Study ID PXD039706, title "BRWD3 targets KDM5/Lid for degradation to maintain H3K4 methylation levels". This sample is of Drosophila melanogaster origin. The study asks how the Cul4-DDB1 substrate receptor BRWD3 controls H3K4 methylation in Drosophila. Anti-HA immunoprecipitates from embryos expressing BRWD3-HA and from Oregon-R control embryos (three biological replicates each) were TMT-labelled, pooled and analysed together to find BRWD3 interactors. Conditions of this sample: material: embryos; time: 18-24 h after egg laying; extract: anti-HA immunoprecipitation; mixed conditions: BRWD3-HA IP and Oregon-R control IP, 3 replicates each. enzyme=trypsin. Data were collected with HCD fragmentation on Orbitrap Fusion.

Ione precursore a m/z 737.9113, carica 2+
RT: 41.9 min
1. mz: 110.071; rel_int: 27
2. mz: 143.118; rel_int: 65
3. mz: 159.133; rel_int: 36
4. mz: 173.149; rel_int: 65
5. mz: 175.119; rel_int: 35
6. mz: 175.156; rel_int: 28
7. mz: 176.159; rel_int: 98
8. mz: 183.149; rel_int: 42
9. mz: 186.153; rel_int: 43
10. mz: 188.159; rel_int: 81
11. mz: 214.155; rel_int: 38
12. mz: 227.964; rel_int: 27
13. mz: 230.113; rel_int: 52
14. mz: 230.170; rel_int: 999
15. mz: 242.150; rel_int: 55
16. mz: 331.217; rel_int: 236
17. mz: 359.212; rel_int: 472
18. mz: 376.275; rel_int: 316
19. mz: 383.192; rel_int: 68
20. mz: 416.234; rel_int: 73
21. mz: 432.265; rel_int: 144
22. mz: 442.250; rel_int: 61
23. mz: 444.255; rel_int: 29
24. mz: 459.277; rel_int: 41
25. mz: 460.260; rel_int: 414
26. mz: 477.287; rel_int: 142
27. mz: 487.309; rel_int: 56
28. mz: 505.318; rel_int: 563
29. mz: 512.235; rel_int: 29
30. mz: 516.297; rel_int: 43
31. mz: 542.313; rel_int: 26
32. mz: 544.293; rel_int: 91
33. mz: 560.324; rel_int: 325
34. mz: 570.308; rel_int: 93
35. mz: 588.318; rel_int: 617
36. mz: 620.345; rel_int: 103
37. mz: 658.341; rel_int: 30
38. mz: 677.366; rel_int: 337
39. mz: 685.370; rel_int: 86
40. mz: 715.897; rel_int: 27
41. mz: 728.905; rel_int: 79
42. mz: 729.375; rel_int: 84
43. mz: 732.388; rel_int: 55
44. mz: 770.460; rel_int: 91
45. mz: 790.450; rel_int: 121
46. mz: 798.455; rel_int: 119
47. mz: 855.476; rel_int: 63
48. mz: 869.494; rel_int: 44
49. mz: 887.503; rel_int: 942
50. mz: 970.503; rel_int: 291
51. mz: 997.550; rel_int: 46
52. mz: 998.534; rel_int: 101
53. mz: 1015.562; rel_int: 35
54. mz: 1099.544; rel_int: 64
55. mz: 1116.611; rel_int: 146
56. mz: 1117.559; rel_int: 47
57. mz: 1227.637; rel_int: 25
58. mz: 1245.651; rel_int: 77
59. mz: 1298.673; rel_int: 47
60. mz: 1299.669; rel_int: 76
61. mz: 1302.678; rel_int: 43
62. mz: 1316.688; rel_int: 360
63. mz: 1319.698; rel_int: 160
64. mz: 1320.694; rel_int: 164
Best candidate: (+229.16)-ETQPLGDEK(+229.16) (firm, 99%)
PTMs: a TMT 6/10/11-plex tag on the N-terminus and a TMT 6/10/11-plex tag on K9 | Molecular formula: C58[13C]8H109N13[15N]2O22 | Mass error: -0.0 ppm | Explained intensity: 76% | Backbone bonds with an ion: 8 of 8 | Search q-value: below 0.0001 | Residues whose order the peaks leave open: none
Peak labels: internal TQ 230.11, intact tag 230.17, a1 331.22, b1 359.21, y1 376.28, internal PLGD 383.19, a2 432.27, b2-H2O 442.25, y6++ 444.26, b2 460.26, y2-H2O 487.31, y2 505.32, internal PLGDE 512.24, a3 560.32, b3-H2O 570.31, b3 588.32, y3 620.35, y4 677.37, b4 685.37, precursor-H2O++ 728.91, a5 770.46, y5 790.45, b5 798.46, b6 855.48, y6-H2O 869.49, y6 887.50, b7 970.50, y7-H2O 997.55, y7-NH3 998.53, y7 1015.56, b8 1099.54, y8 1116.61